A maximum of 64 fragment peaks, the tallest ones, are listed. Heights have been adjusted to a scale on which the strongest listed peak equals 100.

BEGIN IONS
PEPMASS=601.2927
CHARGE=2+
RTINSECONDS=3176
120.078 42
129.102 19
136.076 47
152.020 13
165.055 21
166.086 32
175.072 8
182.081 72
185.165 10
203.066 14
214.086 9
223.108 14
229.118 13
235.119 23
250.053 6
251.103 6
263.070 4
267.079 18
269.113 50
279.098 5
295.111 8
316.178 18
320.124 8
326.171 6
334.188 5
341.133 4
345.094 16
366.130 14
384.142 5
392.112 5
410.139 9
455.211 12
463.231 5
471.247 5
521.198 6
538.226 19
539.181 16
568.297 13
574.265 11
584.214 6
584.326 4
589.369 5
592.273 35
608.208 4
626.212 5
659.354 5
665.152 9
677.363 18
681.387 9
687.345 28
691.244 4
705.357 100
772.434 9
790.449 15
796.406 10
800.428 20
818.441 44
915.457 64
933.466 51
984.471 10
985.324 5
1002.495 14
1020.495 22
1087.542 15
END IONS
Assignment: HPVEELLDSY [very high]
PTMs: none | Formula: C54H80N12O19 | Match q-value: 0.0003 | Protein: Phosphatidylinositol 4-phosphate 3-kinase C2 domain-containing subunit alpha (PIK3C2A, O00443) | Location: 548-557 | Taxon: Homo sapiens | Neutral mass: 1200.571 Da | Residues whose order the peaks leave open: H1-P2
What each peak is:
imm Y 136.08
int. DS-CO 175.07
y1 182.08
int. DS 203.07
int. VE 229.12
b2 235.12
y2-H2O 251.10
y2 269.11
b3-H2O 316.18
int. PVE 326.17
b3 334.19
y3-H2O 366.13
y3 384.14
int. PVEE 455.21
b4 463.23
int. VEEL 471.25
int. PVEEL 568.30
b5-H2O 574.27
b5 592.27
a6 677.36
int. PVEELL 681.39
b6-H2O 687.35
b6 705.36
a7 790.45
b7-H2O 800.43
b7 818.44
b8-H2O 915.46
b8 933.47
b9-H2O 1002.50
b9 1020.50

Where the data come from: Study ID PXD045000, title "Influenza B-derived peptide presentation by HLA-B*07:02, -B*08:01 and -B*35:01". In terms of species, the sample is from Homo sapiens. Experimental condition: strain: C1R.B*35:01; material: B-lymphoblastoid cells; genotype: transfected with HLA-B*35:01; treatment: uninfected; extract: HLA class I peptides immunopurified with W6/32 antibody; fraction: pool 1. No enzymatic digestion preceded the measurement of these peptides. MS instrument: Q Exactive.